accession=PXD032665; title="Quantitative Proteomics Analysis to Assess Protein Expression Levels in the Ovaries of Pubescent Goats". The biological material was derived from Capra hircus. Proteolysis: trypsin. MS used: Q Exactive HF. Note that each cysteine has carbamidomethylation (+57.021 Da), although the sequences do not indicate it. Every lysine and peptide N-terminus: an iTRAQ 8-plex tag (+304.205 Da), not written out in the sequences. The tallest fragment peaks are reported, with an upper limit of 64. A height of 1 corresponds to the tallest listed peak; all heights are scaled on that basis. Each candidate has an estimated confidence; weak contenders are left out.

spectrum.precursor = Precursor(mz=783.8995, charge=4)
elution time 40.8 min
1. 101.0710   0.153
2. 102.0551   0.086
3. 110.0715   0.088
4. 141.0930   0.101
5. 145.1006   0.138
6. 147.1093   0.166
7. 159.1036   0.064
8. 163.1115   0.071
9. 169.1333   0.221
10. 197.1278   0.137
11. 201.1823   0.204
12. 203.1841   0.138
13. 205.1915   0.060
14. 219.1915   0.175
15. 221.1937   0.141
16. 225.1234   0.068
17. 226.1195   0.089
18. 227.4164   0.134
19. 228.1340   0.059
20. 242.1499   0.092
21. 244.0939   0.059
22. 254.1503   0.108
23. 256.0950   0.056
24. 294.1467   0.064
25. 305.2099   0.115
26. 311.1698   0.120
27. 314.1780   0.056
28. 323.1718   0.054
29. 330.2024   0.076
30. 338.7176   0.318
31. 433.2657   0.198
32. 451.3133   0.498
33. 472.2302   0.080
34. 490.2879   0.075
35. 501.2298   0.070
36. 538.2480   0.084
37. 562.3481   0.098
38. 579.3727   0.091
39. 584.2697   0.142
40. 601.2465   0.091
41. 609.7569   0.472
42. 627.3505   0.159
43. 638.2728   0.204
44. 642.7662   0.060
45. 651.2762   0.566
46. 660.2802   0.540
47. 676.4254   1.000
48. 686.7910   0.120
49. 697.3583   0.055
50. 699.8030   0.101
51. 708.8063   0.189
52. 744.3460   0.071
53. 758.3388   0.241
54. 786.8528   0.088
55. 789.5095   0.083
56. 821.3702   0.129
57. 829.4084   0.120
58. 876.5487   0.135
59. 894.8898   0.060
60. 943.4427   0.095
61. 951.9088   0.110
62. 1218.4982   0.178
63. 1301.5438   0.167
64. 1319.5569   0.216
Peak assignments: 451.3133 = y1+, 579.3727 = y2+, 676.4254 = y3+, 338.7176 = y3++, 789.5095 = y4+, 876.5487 = y5+, 433.2657 = b1+, 490.2879 = b2+, 627.3505 = b3+, 314.1780 = b3++, 829.4084 = b5+, 943.4427 = b6+, 472.2302 = b6++, 1218.4982 = b8+, 609.7569 = b8++, 1319.5569 = b9+, 660.2802 = b9++, 708.8063 = b10++, 758.3388 = b11++, 786.8528 = b12++, 894.8898 = b14++, 951.9088 = b15++, 562.3481 = y2-NH3+, 330.2024 = y3-NH3++, 697.3583 = b4-NH3+, 601.2465 = b8-NH3++, 1301.5438 = b9-H2O+, 651.2762 = b9-H2O++, 699.8030 = b10-H2O++, 821.3702 = b13-H2O++, 169.1333 = PV-CO internal, 197.1278 = PV internal, 226.1195 = PQ internal, 228.1340 = NL internal, 242.1499 = LQ internal, 244.0939 = EN internal, 254.1503 = PVG internal, 101.0710 = imm Q, 102.0551 = imm E, 110.0715 = imm H, 305.2099 = tag ion
Possible peptides: {"QGHSDNCDTPVGSENLQLSLPQK": "99%"}
Error: -2.5 ppm
Intensity explained: 75%
Measured neutral mass: 3131.569 Da